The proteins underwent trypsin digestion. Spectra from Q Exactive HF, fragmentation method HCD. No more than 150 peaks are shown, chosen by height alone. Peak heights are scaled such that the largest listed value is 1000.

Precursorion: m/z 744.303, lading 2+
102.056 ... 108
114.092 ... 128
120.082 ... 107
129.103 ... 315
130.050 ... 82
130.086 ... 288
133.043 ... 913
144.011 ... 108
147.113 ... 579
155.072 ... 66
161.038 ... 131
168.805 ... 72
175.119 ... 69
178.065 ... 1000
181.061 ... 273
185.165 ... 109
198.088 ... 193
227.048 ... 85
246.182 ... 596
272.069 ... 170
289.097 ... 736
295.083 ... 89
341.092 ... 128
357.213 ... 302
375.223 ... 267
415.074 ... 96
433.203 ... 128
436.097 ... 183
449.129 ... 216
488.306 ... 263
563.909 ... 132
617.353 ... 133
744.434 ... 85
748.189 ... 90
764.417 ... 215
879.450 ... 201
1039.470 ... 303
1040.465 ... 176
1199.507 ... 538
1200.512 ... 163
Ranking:
1. C[+57.0215]QC[+57.0215]C[+57.0215]DFEIEVK - 0.99
Modified residues: carbamidomethylation on C1, carbamidomethylation on C3 and carbamidomethylation on C4 | Theoretical neutral mass: 1486.5891 Da | Intensity explained: 69% | Cleavages seen: 9 of 10 | Residues the ladder does not order: C1-Q2
Annotation: imm. E at 102.056, imm. F at 120.082, y1-H2O+ at 129.103, y1-NH3+ at 130.086, a1+ at 133.043, y1+ at 147.113, y2+ at 246.182, b2-NH3+ at 272.069, b2+ at 289.097, y3-H2O+ at 357.213, y3+ at 375.223, C[+57.0215]C[+57.0215]D internal at 436.097, b3+ at 449.129, y4+ at 488.306, y5+ at 617.353, y6+ at 764.417, y7+ at 879.450, y8+ at 1039.470, y8+ 13C at 1040.465, y9+ at 1199.507, y9+ 13C at 1200.512